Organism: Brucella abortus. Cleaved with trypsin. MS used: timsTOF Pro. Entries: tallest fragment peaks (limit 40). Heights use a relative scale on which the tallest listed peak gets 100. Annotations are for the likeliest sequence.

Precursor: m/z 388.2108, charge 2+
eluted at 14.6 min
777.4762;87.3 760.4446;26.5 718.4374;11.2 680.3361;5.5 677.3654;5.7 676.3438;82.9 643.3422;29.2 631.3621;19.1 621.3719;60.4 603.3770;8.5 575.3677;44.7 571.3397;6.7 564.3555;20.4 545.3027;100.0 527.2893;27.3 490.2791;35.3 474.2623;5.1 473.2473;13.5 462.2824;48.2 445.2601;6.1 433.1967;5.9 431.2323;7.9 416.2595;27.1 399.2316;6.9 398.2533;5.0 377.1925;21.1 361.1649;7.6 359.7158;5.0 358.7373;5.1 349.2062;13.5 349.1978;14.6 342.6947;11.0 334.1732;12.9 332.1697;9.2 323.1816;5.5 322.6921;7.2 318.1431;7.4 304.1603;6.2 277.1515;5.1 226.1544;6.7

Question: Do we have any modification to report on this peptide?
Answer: No, none to report.

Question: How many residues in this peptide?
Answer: Residues: 7.

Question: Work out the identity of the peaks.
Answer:
- 322.6921: y6(2+)
- 474.2623: y4
- 527.2893: y5-H2O
- 545.3027: y5

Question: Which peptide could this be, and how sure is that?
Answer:
  MVAIDAR (prob. 0.95)

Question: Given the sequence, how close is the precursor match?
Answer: Taking 388.2102 as the calculated m/z, the error equals +1.6 ppm.

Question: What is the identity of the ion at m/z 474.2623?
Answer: The peak at m/z 474.2623 is assigned to y4, which represents the last 4 residues (IDAR), charge 1+.

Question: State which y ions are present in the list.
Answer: y4, y5 and y6.